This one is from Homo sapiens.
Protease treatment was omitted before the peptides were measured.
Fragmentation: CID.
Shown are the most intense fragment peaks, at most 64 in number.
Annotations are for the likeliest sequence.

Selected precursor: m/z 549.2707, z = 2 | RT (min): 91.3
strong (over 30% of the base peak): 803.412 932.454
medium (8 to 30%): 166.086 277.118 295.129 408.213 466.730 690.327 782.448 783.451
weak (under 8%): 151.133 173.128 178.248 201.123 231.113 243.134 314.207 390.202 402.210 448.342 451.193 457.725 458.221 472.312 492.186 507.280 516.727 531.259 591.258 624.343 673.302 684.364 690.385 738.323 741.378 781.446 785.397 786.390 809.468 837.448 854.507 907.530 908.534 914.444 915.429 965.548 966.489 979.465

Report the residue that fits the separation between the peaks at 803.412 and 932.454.
Here the gap is 129.042, a match for glutamate (E) with its residue mass of 129.043.

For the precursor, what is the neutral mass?
In daltons, 1096.527, from (m/z − 1.00728) × 2.

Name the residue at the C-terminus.
Phenylalanine, symbol F.

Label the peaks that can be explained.
b8 at 932.454, b7 at 803.412, y2-H2O at 277.118, b6 at 690.327, y1 at 166.086, y3 at 408.213, y2 at 295.129, b8-NH3 at 915.429, b8-H2O at 914.444, int LE at 243.134, b5 at 591.258, y4 at 507.280, b7-NH3 at 786.390, b6-NH3 at 673.302, b7-H2O at 785.397, y3-H2O at 390.202, y6 at 741.378

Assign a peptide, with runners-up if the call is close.
QPMSFVLEF
How sure: very high